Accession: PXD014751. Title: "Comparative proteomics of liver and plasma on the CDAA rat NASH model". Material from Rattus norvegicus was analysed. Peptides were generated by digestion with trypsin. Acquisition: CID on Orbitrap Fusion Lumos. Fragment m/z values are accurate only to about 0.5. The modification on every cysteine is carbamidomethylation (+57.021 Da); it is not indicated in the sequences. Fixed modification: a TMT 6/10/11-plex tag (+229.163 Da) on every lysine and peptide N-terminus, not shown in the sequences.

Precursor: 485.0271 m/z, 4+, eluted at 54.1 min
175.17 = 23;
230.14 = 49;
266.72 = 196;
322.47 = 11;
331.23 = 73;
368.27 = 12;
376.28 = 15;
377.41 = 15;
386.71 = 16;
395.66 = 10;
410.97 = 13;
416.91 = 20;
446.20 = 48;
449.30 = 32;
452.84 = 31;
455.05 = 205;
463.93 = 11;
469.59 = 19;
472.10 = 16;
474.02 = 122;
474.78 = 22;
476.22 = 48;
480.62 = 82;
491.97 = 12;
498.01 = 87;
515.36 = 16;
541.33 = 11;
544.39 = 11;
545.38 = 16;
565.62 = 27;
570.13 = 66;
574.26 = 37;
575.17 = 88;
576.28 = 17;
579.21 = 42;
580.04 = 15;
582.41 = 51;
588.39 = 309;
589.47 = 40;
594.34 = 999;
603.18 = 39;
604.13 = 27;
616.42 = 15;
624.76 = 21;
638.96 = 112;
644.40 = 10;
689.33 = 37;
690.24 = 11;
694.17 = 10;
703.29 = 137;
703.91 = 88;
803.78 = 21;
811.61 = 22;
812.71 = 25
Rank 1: SEENTKEEKR
Conf.: 0.99
Molecular formula: C73[13C]12H144N19[15N]3O28
Precursor mass error: -2.1 ppm
Intensity explained: 41%
Bond coverage: 6 of 9
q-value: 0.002
Neutral mass: 1936.079 Da
Fragment ions:
175.17,y1
266.72,y2²⁺
331.23,y3²⁺
624.76,y6²⁺
455.05,y7³⁺
498.01,y8³⁺
446.20,b2
575.17,b3
689.33,b4
638.96,b7²⁺
703.29,b8²⁺
588.39,b9³⁺
480.62,precursor-H2O⁴⁺
576.28,b3 isotope
690.24,b4 isotope